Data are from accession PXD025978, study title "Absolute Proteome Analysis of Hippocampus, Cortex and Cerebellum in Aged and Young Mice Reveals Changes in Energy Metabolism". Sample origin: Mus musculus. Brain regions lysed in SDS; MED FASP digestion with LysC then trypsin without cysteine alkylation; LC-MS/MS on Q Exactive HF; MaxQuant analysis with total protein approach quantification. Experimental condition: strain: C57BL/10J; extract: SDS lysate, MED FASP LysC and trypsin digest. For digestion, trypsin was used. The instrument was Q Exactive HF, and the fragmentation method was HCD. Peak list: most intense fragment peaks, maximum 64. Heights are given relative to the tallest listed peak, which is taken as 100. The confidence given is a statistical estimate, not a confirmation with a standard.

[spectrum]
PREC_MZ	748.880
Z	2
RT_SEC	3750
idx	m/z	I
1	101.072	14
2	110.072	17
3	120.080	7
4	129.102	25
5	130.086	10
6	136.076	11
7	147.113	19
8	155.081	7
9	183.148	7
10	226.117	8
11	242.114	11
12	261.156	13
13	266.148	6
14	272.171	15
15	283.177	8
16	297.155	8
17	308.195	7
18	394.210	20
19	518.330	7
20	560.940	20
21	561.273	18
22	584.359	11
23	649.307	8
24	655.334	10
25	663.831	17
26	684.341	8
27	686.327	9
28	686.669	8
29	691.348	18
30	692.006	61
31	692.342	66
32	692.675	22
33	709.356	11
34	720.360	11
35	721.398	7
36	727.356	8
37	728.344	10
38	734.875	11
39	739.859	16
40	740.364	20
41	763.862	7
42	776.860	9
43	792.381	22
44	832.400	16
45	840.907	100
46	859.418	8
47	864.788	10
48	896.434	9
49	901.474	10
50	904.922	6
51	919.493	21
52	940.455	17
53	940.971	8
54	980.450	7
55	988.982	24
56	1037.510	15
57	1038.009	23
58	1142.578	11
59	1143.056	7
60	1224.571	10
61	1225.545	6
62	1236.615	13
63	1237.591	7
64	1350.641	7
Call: (ac)-AQLQARFYSENK
Estimated confidence: 0.90
Modifications: acetylation on the N-terminus | Elemental formula: C66H101N19O21 | Theoretical neutral mass: 1495.7419 Da | Bonds covered: 3 of 11 | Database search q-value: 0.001 | From protein: Ribosome biogenesis protein WDR12 (Wdr12, Q9JJA4) | Taxon: Mus musculus | Residues whose order the peaks leave open: A1-Q2, L3-E10
What each peak is:
Q immonium	101.072
F immonium	120.080
y1-H2O	129.102
y1-NH3	130.086
Y immonium	136.076
y1	147.113
b2	242.114
y2	261.156
prec-NH3++	740.364
b10	1236.615
b11	1350.641